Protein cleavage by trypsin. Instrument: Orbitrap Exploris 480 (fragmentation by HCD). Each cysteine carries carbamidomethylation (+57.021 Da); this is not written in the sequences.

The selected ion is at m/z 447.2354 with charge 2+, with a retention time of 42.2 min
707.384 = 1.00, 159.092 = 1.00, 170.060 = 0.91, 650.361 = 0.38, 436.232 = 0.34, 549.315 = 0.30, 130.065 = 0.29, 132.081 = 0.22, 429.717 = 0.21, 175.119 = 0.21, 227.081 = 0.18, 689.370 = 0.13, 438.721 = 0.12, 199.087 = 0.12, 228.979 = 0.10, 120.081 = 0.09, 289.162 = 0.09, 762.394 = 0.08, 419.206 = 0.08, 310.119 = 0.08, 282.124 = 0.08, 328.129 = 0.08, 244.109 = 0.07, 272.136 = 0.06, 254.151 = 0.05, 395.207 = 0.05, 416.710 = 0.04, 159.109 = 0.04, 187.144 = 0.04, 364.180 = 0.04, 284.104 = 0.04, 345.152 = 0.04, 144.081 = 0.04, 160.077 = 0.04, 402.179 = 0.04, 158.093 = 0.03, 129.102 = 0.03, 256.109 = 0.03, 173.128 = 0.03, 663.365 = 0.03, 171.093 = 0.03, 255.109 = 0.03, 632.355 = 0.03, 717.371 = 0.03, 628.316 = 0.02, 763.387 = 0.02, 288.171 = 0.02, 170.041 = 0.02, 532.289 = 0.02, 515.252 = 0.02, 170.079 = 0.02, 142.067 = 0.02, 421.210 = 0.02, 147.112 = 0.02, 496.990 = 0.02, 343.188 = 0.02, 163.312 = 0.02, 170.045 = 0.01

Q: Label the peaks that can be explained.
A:
120.081: immonium F
158.093: y1-NH3
159.092: immonium W
175.119: y1
244.109: b2
272.136: y2-NH3
289.162: y2
345.152: b3
419.206: y3-NH3
436.232: y3
438.721: precursor-NH3(2+)
532.289: y4-NH3
549.315: y4
632.355: y5-H2O
650.361: y5
689.370: y6-H2O
707.384: y6

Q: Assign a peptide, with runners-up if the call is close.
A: WGTLFNR (confidence 0.99)

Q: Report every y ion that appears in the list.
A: y1, y2, y3, y4, y5 and y6.